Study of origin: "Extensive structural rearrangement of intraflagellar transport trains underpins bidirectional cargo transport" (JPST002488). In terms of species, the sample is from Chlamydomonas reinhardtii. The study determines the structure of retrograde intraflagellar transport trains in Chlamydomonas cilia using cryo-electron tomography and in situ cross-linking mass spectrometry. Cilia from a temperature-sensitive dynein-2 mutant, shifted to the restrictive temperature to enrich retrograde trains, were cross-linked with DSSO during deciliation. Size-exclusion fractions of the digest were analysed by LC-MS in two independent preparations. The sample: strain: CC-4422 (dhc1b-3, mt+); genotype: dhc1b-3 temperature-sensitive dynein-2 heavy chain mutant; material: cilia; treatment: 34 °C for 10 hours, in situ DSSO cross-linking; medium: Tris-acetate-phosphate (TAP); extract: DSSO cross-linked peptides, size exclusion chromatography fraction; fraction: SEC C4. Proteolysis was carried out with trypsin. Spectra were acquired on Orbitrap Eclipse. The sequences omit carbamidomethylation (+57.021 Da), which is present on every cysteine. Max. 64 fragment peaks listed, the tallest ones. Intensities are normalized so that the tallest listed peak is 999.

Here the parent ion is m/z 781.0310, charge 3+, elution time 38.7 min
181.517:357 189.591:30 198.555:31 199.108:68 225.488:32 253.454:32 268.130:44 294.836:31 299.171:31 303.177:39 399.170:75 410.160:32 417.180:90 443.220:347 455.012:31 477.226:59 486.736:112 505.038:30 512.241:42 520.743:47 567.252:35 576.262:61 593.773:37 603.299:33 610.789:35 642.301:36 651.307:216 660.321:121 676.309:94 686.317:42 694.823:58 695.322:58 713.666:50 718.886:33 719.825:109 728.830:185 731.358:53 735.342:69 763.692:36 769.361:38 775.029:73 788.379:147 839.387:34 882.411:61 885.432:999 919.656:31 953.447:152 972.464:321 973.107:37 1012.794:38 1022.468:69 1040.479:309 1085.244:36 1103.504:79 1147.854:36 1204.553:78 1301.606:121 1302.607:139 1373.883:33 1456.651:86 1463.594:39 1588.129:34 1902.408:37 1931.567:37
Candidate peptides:
  SPHSTGPAFASPTMSPGAGGGWGAR (prob. 99%)
Modifications: none | Elemental formula: C101H149N31O32S | Precursor error: +0.3 ppm | Intensity explained: 76% | Cleavages seen: 15 of 24 | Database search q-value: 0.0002 | Protein match: Protein kinase domain-containing protein (CHLRE_03g164250v5, A0A2K3DWM0) | Protein's organism: Chlamydomonas reinhardtii | Measured neutral mass: 2340.071 Da
Identified fragments:
internal-PT	199.108
y3	303.177
internal-SPTM	417.180
y10^2+	443.220
b10^2+	477.226
y11^2+	486.736
b11^2+	520.743
b6	567.252
y13-H2O^2+	593.773
y6	603.299
b13-H2O^2+	610.789
y14-H2O^2+	642.301
y14^2+	651.307
y7	660.321
b14-H2O^2+	676.309
y15^2+	694.823
y15^2+ iso1	695.322
b15-H2O^2+	719.825
b15^2+	728.830
y8	731.358
b8	735.342
precursor-H2O^3+	775.029
y9	788.379
y18^2+	839.387
b9	882.411
y10	885.432
b10	953.447
y11	972.464
b11-H2O	1022.468
b11	1040.479
y12	1103.504
y13	1204.553
y14	1301.606
y14 iso1	1302.607
b15	1456.651